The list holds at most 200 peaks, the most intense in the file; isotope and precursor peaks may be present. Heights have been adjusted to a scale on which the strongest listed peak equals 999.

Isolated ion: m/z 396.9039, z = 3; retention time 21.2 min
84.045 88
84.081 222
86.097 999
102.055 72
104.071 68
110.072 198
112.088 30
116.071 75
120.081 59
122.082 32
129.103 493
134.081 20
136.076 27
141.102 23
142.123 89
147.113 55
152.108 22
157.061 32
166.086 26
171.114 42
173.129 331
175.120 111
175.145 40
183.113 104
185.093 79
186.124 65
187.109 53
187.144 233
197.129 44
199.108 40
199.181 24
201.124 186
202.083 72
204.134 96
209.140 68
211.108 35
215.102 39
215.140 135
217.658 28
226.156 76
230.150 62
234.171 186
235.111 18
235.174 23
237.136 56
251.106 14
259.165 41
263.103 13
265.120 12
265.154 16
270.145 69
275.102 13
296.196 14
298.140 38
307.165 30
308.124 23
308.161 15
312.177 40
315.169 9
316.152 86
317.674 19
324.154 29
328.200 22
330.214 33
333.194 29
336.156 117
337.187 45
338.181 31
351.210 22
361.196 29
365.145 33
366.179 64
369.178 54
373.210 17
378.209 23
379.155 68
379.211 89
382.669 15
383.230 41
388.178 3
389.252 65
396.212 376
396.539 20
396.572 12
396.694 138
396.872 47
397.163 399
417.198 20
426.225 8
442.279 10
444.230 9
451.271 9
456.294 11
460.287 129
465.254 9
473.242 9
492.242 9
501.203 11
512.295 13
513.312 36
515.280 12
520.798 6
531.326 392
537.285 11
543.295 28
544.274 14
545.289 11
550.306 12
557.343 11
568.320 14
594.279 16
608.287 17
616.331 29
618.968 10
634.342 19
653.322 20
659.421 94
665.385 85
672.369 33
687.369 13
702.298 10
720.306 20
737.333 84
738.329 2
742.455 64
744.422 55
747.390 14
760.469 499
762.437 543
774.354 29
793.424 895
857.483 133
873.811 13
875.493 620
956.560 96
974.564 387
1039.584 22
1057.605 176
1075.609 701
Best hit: ITVDTKAAGKGK 0.99
Modifications: none; Molecular formula: C51H93N15O17; Error: +2.1 ppm; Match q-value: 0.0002; Organism: Homo sapiens; Neutral mass: 1187.690 Da; Residues the ladder does not order: none
Assignments: 147.113 (y1); 204.134 (y2); 389.252 (y4); 460.287 (y5); 531.326 (y6); 659.421 (y7); 330.214 (y7++); 760.469 (y8); 875.493 (y9); 974.564 (y10); 1075.609 (y11); 215.140 (b2); 857.483 (b9); 129.103 (y1-H2O); 186.124 (y2-H2O); 187.109 (y2-NH3); 742.455 (y8-H2O); 956.560 (y10-H2O); 1057.605 (y11-H2O); 197.129 (b2-H2O); 296.196 (b3-H2O); 187.144 (a2); 173.129 (internal TV-CO); 183.113 (internal TV-H2O); 201.124 (internal TV); 215.102 (internal VD); 230.150 (internal TK); 298.140 (internal TVD-H2O); 316.152 (internal TVD); 328.200 (internal KAAG); 417.198 (internal TVDT); 84.081 (immonium K-NH3); 86.097 (immonium L/I)

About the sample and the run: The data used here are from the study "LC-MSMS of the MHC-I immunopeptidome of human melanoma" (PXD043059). Sample: Homo sapiens. The sample: extract: MHC class I immunoprecipitated peptides. Digestion enzyme: none used. Acquisition was done on orbitrap.